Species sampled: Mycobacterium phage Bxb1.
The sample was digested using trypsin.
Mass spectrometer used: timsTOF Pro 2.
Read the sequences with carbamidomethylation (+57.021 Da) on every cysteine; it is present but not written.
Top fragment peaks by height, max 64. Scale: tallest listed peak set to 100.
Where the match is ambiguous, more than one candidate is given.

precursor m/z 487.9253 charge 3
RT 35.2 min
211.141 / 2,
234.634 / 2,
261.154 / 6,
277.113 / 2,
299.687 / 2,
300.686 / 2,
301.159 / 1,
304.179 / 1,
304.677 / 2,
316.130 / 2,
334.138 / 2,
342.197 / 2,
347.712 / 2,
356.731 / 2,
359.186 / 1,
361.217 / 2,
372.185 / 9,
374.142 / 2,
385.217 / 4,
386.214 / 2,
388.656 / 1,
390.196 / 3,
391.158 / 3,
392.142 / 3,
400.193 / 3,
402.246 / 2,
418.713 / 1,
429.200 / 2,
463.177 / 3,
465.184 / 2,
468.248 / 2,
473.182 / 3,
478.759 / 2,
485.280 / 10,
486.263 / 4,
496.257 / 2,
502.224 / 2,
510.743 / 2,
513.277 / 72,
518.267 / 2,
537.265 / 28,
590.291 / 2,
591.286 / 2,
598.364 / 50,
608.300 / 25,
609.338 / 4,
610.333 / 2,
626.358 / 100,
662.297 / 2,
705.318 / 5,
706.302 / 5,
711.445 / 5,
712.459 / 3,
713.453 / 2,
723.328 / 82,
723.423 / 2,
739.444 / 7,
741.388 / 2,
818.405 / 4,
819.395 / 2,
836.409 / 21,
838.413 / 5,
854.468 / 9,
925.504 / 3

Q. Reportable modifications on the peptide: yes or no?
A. None to report.

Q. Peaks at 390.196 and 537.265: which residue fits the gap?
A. That is a gap of 147.069, so it matches phenylalanine (F) (residue mass 147.068).

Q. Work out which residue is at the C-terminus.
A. Lysine, i.e. K.

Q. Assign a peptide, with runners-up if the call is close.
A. LRDQLLDAFENK
Reliability: almost certain

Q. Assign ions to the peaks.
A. b5 = 626.358; y6 = 723.328; b4 = 513.277; a5 = 598.364; y4 = 537.265; y5 = 608.300; y7 = 836.409; a4 = 485.280; y3-H2O = 372.185; b7 = 854.468; b6 = 739.444; y2 = 261.154; y6-NH3 = 706.302; a6 = 711.445; y6-H2O = 705.318; b3 = 385.217; b5-NH3 = 609.338; y7-H2O = 818.405; y3 = 390.196; int RDQ = 400.193; int FEN = 391.158; b8 = 925.504; int DAFE = 463.177; y5-H2O = 590.291; int DAF = 334.138; b6-H2O(2+) = 361.217; b5-H2O(2+) = 304.677; y7(2+) = 418.713